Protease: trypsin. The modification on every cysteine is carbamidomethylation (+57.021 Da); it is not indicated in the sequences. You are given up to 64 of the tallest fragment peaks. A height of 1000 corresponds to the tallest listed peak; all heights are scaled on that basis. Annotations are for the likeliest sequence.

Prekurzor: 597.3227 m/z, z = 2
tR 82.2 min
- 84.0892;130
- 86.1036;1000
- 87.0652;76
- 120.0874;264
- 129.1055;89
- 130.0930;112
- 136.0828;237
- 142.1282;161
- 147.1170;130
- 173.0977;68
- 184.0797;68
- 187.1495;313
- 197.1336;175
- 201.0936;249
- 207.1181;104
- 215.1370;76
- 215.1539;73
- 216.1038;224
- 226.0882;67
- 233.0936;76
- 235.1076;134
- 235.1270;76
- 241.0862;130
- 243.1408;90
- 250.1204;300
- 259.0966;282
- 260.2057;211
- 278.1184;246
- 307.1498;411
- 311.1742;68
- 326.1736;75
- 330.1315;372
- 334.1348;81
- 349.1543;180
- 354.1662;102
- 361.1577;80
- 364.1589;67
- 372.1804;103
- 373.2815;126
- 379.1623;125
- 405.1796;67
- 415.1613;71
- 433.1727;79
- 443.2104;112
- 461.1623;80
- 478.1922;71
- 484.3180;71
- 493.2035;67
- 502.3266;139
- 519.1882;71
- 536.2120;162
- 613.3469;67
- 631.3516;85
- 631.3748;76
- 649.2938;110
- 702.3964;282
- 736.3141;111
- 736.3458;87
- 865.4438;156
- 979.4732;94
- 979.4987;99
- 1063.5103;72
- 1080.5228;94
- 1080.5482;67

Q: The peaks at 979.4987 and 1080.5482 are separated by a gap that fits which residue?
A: The gap amounts to 101.0495; the matching residue is threonine (T) at residue mass 101.0477.

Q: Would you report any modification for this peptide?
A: Nope.

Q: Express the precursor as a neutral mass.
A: 1192.631 Da, which is the difference m/z − 1.00728 multiplied by 2.

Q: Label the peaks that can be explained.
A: [(147.1170, "y1"), (187.1495, "a2"), (197.1336, "b2-H2O"), (215.1370, "b2"), (260.2057, "y2"), (311.1742, "b3-H2O"), (330.1315, "int AEE"), (349.1543, "int NYA"), (354.1662, "int EEL-H2O"), (372.1804, "int EEL"), (373.2815, "y3"), (379.1623, "int TNY"), (443.2104, "int AEEL"), (478.1922, "int NYAE"), (484.3180, "y4-H2O"), (502.3266, "y4"), (613.3469, "y5-H2O"), (631.3748, "y5"), (702.3964, "y6"), (865.4438, "y7"), (979.4987, "y8"), (1063.5103, "y9-NH3"), (1080.5482, "y9")]

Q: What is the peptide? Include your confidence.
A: ITNYAEELLK
Estimated confidence: high
Other contenders: none in contention

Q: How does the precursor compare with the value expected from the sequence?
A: Compared with the calculated m/z (597.3243), the error amounts to -2.6 ppm.

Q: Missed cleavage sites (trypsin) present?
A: No missed cleavages.

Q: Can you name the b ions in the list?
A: b2.

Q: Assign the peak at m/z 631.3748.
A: m/z 631.3748 is assigned as y5, that is, the last 5 residues (EELLK), charge 1+.